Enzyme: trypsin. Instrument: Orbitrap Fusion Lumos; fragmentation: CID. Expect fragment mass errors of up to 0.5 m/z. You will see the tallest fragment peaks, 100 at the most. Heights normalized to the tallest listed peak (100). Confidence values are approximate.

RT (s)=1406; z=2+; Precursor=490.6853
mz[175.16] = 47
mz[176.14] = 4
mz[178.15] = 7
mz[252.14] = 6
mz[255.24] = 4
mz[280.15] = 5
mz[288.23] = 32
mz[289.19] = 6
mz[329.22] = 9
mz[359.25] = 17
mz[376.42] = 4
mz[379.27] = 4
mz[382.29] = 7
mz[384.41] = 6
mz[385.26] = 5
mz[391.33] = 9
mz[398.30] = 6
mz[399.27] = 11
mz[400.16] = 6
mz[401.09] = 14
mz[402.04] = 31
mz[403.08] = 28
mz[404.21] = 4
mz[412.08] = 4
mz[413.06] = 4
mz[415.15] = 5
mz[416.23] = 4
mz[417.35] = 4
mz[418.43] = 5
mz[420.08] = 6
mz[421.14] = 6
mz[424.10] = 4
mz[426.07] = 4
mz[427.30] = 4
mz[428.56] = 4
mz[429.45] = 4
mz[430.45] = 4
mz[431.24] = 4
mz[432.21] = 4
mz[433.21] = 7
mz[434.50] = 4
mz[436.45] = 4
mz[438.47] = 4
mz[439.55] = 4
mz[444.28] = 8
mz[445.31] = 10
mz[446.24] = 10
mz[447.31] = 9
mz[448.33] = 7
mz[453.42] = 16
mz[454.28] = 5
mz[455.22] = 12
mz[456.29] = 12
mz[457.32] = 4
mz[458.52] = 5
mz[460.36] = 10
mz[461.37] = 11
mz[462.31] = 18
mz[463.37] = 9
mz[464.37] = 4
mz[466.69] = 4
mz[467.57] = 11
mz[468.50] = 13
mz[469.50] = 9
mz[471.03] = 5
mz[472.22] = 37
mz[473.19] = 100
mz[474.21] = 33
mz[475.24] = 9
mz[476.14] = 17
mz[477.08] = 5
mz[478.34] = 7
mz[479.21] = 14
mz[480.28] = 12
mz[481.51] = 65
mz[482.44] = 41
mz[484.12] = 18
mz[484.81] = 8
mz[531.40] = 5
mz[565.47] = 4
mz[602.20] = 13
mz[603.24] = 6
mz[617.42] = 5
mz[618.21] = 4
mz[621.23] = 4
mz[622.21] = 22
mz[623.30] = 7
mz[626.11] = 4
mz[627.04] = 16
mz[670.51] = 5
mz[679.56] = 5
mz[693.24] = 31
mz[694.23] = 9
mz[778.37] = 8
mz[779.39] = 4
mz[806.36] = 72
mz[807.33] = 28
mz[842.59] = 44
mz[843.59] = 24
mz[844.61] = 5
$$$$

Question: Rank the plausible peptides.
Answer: M(+15.99)YC(+47.98)C(+57.02)ALR, fairly confident

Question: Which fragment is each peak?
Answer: 175.16 = y1; 288.23 = y2; 359.25 = y3; 481.51 = parent-H2O++; 622.21 = b4; 623.30 = b4 13C; 693.24 = b5; 694.23 = b5 13C; 806.36 = b6; 807.33 = b6 13C

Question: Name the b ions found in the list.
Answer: b4, b5 and b6.

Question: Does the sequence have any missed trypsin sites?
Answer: Missed cleavages: none.